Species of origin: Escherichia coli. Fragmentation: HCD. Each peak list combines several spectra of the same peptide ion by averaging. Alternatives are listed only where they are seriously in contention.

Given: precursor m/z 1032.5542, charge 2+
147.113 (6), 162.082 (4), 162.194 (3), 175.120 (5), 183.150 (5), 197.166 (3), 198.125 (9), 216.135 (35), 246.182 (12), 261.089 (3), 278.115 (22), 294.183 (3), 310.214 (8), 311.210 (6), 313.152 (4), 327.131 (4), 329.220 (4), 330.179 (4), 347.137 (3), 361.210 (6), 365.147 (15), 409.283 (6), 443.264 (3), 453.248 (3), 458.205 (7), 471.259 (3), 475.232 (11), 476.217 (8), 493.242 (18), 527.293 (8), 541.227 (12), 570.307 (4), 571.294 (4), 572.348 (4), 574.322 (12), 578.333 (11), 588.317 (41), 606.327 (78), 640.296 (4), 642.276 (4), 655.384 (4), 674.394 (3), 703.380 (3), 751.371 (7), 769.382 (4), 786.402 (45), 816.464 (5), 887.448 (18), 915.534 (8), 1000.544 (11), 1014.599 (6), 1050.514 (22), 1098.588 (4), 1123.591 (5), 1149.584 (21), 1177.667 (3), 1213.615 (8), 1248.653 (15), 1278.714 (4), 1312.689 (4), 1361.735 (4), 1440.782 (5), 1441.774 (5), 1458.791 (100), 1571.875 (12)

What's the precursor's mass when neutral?
It comes to 2063.094 Da, via (m/z − 1.00728) × 2.

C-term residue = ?
Lysine, symbol K.

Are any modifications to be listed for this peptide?
The answer is no.

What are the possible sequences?
  YNSKLPIVVYTPDNVDVK	0.99

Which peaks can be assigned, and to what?
1458.791 (y13) | 606.327 (b5) | 786.402 (y7) | 588.317 (b5-H2O) | 216.135 (int SK) | 1050.514 (y9) | 278.115 (b2) | 1149.584 (y10) | 493.242 (b4) | 887.448 (y8) | 365.147 (b3) | 1248.653 (y11) | 574.322 (y5) | 1571.875 (y14) | 246.182 (y2) | 541.227 (int PDNVD) | 475.232 (b4-H2O) | 578.333 (a5) | 198.125 (int SK-H2O) | 310.214 (int PIV) | 476.217 (b4-NH3) | 915.534 (b8) | 361.210 (y3) | 409.283 (int PIVV) | 147.113 (y1) | 311.210 (int SKL-H2O) | 1014.599 (b9) | 816.464 (b7) | 1441.774 (y13-NH3) | 1440.782 (y13-H2O) | 1361.735 (y12) | 640.296 (int PDNVDV) | 1278.714 (b11) | 327.131 (int PDN) | 769.382 (y7-NH3) | 572.348 (int PIVVY) | 330.179 (int NSK) | 329.220 (int SKL) | 703.380 (b6) | 1177.667 (b10) | 347.137 (b3-H2O) | 261.089 (b2-NH3) | 443.264 (int NSKL)

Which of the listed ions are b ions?
b2, b3, b4, b5, b6, b7, b8, b9, b10 and b11.

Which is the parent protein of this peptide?
Ecotin (eco, P23827), residues 129 to 146.

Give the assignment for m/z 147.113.
Identity of m/z 147.113: y1 - the last residue (K), charge 1+.

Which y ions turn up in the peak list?
y1, y2, y3, y5, y7, y8, y9, y10, y11, y12, y13 and y14.